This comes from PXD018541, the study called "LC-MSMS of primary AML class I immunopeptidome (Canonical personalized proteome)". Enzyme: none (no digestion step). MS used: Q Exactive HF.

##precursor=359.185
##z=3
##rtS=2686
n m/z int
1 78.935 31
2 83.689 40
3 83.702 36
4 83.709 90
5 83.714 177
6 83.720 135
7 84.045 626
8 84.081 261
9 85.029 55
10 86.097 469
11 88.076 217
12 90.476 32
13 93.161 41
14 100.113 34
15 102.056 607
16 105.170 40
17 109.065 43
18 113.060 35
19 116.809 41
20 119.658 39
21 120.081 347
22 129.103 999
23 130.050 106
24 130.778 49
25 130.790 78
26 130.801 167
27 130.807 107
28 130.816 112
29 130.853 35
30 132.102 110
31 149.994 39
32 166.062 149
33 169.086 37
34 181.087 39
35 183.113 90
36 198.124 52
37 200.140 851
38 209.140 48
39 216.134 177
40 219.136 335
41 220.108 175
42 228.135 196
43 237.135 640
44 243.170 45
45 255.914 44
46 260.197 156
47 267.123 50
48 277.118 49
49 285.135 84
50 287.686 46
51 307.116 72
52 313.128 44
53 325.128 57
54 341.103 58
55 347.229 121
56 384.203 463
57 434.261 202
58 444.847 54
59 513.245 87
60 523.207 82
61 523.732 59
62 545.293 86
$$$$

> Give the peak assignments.
132.10 [y1], 260.20 [y2], 347.23 [y3], 434.26 [y4], 237.14 [b2], 384.20 [b3], 513.25 [b4], 243.17 [y2-NH3], 545.29 [y5-H2O], 209.14 [a2], 84.05 [Imm-E-H2O], 84.08 [Imm-K-NH3], 86.10 [Imm-L/I], 102.06 [Imm-E], 120.08 [Imm-F]

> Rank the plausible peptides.
#1 VHFEESSKL (99%)

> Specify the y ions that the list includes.
y1, y2, y3 and y4.

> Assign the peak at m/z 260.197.
Ion y2 is the peak at m/z 260.197: the last 2 residues (KL), charge 1+.

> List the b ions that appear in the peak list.
b2, b3 and b4.